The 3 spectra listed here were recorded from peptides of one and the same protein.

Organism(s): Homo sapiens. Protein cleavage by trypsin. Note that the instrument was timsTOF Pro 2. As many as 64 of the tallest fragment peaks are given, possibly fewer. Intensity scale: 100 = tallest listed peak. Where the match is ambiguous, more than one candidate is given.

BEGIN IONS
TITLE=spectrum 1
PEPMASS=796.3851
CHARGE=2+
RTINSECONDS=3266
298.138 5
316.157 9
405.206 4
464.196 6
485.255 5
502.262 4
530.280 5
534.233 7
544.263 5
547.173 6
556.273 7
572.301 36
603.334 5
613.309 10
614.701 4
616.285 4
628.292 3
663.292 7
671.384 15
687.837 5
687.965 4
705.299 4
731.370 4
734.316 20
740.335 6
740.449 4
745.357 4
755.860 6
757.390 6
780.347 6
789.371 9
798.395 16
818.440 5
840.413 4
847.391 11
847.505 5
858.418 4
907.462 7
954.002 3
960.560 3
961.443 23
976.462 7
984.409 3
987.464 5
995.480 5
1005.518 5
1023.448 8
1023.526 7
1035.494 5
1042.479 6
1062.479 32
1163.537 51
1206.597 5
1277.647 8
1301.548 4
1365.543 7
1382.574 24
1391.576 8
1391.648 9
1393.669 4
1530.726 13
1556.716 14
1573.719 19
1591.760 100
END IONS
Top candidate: ISDLTTNLAEEEEK
Posterior probability: 0.99
Identified fragments: b3-H2O 298.138, y3 405.206, b5 530.280, y4 534.233, b6-H2O 613.309, y5 663.292, y6 734.316, y7 847.391, y8 961.443, y9 1062.479, y10 1163.537, y12 1391.648, prec 1591.760

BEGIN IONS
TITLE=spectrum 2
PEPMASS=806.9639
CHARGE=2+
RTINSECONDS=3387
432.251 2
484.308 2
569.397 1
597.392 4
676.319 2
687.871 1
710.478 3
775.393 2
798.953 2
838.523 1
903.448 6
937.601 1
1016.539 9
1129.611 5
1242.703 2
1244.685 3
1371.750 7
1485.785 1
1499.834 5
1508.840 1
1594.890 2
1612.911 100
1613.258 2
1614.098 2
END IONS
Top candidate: LKEILLQVEDERK
Posterior probability: 0.99
Identified fragments: y3 432.251, b4 484.308, a5 569.397, b5 597.392, y5 676.319, b6 710.478, y6 775.393, b7 838.523, y7 903.448, b8 937.601, y8 1016.539, y9 1129.611, y10 1242.703, y11 1371.750, y12 1499.834, prec 1612.911

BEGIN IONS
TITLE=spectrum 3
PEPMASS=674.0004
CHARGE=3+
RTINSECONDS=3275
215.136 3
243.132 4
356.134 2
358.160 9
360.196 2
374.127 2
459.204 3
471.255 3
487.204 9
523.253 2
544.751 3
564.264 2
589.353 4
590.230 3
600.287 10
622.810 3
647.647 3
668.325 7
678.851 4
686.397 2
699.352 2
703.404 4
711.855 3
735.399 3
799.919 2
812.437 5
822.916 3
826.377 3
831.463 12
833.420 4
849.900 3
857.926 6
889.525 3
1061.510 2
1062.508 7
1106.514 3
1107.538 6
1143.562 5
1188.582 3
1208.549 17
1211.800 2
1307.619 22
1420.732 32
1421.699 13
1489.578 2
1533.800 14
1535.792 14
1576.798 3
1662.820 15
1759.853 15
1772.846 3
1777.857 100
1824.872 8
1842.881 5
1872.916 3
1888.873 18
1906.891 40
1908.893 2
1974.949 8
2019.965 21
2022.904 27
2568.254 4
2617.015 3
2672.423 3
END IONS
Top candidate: LEDEILVM[Oxidation]DDQNNKLSK
Posterior probability: 0.99
Identified fragments: a2 215.136, b2 243.132, b3 358.160, LVM[Oxidation] internal 360.196, a4 459.204, b4 487.204, y5 589.353, b5 600.287, prec-NH3+++ 668.325, y6 703.404, b7 812.437, y14-H2O++ 822.916, y7 831.463, y9 1061.510, y10 1208.549, y11 1307.619, y13 1533.800, y14 1662.820, y15-H2O 1759.853, y15 1777.857, y16-H2O 1888.873, y16 1906.891

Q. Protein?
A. Myosin-11 (MYH11, P35749).